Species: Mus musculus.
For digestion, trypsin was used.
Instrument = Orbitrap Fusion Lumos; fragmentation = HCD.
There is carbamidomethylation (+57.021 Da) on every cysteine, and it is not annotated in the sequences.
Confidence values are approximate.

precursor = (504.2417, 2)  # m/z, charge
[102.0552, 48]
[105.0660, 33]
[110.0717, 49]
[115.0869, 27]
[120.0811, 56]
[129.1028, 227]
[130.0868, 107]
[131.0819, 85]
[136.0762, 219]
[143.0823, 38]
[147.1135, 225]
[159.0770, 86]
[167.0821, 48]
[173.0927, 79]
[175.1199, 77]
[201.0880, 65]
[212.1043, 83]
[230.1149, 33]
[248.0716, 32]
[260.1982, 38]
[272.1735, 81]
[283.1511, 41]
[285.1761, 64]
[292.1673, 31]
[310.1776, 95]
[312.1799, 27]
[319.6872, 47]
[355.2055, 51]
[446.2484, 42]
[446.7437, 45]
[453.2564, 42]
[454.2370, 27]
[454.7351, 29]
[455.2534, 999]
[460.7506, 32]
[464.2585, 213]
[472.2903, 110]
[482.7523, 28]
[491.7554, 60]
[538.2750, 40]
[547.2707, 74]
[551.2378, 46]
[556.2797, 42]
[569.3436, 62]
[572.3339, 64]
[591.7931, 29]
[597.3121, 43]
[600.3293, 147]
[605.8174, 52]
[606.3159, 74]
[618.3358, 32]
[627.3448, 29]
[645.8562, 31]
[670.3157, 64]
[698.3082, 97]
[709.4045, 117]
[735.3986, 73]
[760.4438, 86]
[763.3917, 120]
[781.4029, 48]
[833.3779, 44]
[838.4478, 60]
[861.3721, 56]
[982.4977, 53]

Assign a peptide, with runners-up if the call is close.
{"RGS(ph)LGFYK": 0.98}

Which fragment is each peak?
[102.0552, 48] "n/a"
[105.0660, 33] "n/a"
[110.0717, 49] "n/a"
[115.0869, 27] "n/a"
[120.0811, 56] "imm(F)"
[129.1028, 227] "y1-H2O"
[130.0868, 107] "y1-NH3"
[131.0819, 85] "n/a"
[136.0762, 219] "imm(Y)"
[143.0823, 38] "n/a"
[147.1135, 225] "y1"
[159.0770, 86] "n/a"
[167.0821, 48] "n/a"
[173.0927, 79] "n/a"
[175.1199, 77] "n/a"
[201.0880, 65] "n/a"
[212.1043, 83] "n/a"
[230.1149, 33] "n/a"
[248.0716, 32] "n/a"
[260.1982, 38] "n/a"
[272.1735, 81] "n/a"
[283.1511, 41] "b3-H3PO4"
[285.1761, 64] "n/a"
[292.1673, 31] "y2-H2O"
[310.1776, 95] "y2"
[312.1799, 27] "n/a"
[319.6872, 47] "n/a"
[355.2055, 51] "n/a"
[446.2484, 42] "n/a"
[446.7437, 45] "n/a"
[453.2564, 42] "b5-H3PO4"
[454.2370, 27] "n/a"
[454.7351, 29] "n/a"
[455.2534, 999] "precursor-H3PO4^2"
[460.7506, 32] "n/a"
[464.2585, 213] "n/a"
[472.2903, 110] "n/a"
[482.7523, 28] "n/a"
[491.7554, 60] "n/a"
[538.2750, 40] "n/a"
[547.2707, 74] "n/a"
[551.2378, 46] "b5"
[556.2797, 42] "n/a"
[569.3436, 62] "n/a"
[572.3339, 64] "n/a"
[591.7931, 29] "n/a"
[597.3121, 43] "n/a"
[600.3293, 147] "b6-H3PO4"
[605.8174, 52] "n/a"
[606.3159, 74] "n/a"
[618.3358, 32] "n/a"
[627.3448, 29] "n/a"
[645.8562, 31] "n/a"
[670.3157, 64] "a6"
[698.3082, 97] "b6"
[709.4045, 117] "n/a"
[735.3986, 73] "n/a"
[760.4438, 86] "n/a"
[763.3917, 120] "b7-H3PO4"
[781.4029, 48] "n/a"
[833.3779, 44] "a7"
[838.4478, 60] "n/a"
[861.3721, 56] "b7"
[982.4977, 53] "n/a"